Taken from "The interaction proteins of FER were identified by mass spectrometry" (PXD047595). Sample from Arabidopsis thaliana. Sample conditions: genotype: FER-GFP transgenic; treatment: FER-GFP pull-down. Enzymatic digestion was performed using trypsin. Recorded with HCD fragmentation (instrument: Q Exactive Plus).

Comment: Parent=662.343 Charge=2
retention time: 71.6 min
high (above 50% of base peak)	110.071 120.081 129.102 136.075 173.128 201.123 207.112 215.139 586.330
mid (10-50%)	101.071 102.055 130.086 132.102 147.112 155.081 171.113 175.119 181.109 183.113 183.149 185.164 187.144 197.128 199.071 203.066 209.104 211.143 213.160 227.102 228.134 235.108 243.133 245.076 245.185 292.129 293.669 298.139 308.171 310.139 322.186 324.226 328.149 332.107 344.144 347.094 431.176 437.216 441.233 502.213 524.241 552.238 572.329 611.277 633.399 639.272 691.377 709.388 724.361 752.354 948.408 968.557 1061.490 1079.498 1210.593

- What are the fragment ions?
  {"y(1)": 132.102, "y(2)": 245.185, "y(5)": 572.329, "y(6)": 709.388, "y(11)": 1210.593, "b(2)": 201.123, "b(7)": 752.354, "b(10)": 1079.498, "y(6)-18": 691.377, "b(2)-18": 183.113, "b(3)-18": 298.139, "b(10)-18": 1061.490, "a(2)": 173.128, "a(7)": 724.361, "int(VAH)": 308.171, "int(PET-18)": 310.139, "int(PET)": 328.149, "int(SDE)": 332.107, "int(DEV)": 344.144, "int(SDEV)": 431.176, "int(EVAH)": 437.216, "int(PETL)": 441.233, "immonium E": 102.055, "immonium H": 110.071}

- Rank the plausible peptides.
  ISDEVAHPETLL
P(correct): 0.99

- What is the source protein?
  MLP-like protein 34 (MLP34, Q9SSK7), residues 131 to 142; number of other genes with the same peptide: 2.

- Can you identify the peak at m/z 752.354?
  The peak at m/z 752.354 is the ion b(7), which here means the first 7 residues (ISDEVAH), charge 1+.

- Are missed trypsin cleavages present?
  Missed sites: 0.